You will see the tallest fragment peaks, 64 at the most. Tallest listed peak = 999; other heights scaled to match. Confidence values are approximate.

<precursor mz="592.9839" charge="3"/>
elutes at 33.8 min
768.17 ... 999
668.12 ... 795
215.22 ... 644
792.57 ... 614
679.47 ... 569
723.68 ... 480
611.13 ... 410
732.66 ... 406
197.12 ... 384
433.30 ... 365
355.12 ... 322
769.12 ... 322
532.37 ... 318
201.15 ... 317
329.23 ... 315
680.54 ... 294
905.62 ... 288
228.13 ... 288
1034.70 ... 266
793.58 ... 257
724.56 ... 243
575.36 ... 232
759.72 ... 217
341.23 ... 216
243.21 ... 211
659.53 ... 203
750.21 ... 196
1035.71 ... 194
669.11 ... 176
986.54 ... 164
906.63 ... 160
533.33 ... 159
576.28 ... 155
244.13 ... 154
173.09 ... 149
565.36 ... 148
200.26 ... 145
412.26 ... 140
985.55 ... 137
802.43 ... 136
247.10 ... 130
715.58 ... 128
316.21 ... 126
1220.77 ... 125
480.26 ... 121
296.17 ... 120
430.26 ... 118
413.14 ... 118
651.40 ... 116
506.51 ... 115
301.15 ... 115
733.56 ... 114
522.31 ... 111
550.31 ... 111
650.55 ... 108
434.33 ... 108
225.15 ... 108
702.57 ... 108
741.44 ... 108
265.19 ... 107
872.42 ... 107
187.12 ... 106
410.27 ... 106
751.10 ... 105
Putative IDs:
1. ELAENGEEILFVGTKK - 0.99
Modified residues: none
Elemental formula: C79H129N19O27
Intensity explained: 50%
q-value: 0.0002
Labelled peaks: 768.17 y14++, 668.12 y12++, 215.22 a2, 792.57 y7, 679.47 y6, 611.13 y11++, 732.66 y13++, 433.30 y4, 532.37 y5, 680.54 y6 isotope, 905.62 y8, 1034.70 y9, 793.58 y7 isotope, 243.21 b2, 1035.71 y9 isotope, 906.63 y8 isotope, 985.55 b9, 1220.77 y11, 296.17 b3-H2O, 434.33 y4 isotope, 225.15 b2-H2O, 872.42 b8

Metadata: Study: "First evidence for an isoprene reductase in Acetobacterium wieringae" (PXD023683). Experimental condition: organism: enrichment culture (Acetobacterium wieringae and Comamonas sp.); material: cells; medium: H2/bicarbonate minimal medium; treatment: no isoprene; time: 10 days. The proteins were cleaved with trypsin. Data were collected with HCD fragmentation on Orbitrap Fusion Lumos. Low-resolution MS/MS; allow 0.5 m/z on fragment masses.